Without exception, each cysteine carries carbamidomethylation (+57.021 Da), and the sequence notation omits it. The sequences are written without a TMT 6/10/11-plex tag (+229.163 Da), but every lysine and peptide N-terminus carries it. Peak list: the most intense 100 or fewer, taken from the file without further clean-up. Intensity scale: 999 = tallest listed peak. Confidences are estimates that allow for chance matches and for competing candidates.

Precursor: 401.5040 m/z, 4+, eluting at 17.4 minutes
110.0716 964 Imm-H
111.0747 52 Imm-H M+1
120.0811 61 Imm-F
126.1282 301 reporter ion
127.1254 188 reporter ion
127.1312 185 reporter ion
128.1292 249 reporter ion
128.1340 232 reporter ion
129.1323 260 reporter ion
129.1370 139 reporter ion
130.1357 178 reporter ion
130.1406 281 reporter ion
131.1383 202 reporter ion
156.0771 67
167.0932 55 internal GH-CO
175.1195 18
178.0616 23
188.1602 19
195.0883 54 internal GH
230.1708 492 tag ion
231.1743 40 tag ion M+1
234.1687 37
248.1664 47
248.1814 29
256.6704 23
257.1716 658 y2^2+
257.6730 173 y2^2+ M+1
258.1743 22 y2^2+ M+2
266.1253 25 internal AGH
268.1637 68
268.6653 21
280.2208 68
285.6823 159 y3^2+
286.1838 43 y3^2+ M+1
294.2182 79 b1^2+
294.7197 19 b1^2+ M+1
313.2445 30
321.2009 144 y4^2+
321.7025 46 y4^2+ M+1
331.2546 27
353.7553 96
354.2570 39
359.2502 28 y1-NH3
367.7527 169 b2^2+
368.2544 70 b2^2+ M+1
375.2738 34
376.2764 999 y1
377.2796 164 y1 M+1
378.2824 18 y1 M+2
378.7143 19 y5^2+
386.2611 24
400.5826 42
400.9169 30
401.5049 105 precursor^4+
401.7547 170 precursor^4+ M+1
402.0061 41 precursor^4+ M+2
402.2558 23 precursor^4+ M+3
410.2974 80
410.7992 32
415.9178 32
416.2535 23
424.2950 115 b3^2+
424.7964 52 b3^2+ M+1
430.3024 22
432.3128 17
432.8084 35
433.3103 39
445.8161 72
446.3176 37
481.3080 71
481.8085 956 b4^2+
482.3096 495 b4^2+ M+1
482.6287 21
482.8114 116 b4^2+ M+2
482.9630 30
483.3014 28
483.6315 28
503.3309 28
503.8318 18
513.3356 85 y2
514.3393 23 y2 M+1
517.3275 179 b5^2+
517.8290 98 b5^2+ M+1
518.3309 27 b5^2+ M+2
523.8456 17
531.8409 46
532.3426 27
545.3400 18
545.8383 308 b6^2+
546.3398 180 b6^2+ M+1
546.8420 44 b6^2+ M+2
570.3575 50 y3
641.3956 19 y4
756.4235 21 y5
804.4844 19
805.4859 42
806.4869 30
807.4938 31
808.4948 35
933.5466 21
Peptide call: KFLDAGHK, confident, 99%
Modified residues: only the fixed ones | Precursor mass error: +0.4 ppm | Cleavages seen: 7 of 7 | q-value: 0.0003 | Source protein: Protein disulfide-isomerase A3 (PDIA3, P30101) | Position in protein: 289-296 | Precursor neutral mass: 1601.987 Da

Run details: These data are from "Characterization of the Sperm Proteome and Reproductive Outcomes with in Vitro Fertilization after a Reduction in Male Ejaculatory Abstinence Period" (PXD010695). Sample species: Homo sapiens. Experimental condition: material: sperm from semen; clinical group: normal. Digestion was done with trypsin. For these measurements the instrument was Orbitrap Fusion and fragmentation was done by HCD.